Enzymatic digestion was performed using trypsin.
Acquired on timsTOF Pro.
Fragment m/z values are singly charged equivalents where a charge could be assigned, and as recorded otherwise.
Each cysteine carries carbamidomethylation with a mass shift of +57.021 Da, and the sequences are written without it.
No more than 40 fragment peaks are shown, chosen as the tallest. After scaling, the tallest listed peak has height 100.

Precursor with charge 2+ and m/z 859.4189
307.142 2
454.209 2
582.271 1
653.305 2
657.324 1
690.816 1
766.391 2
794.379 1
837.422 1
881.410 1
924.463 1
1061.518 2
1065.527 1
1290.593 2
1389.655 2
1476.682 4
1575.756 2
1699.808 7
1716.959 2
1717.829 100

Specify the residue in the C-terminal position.
That is lysine (K).

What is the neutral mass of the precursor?
Mass (neutral) 1716.823 Da, computed as (m/z − 1.00728) × 2.

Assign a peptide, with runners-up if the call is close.
AAVSVNDHSALAQFCK
Probability: 0.99

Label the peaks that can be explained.
y2+ (307.142); y3+ (454.209); y4+ (582.271); y5+ (653.305); b7+ (657.324); y6+ (766.391); b8+ (794.379); y7+ (837.422); b9+ (881.410); y8+ (924.463); y9+ (1061.518); b11+ (1065.527); y11+ (1290.593); y12+ (1389.655); y13+ (1476.682); y14+ (1575.756); precursor+ (1717.829)

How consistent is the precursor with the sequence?
By calculation the m/z is 859.4200, which means an error of -1.2 ppm.

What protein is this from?
Trifunctional purine biosynthetic protein adenosine-3 (Gart, Q64737), residues 48 to 63.

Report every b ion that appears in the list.
b7, b8, b9 and b11.

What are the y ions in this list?
y2, y3, y4, y5, y6, y7, y8, y9, y11, y12, y13 and y14.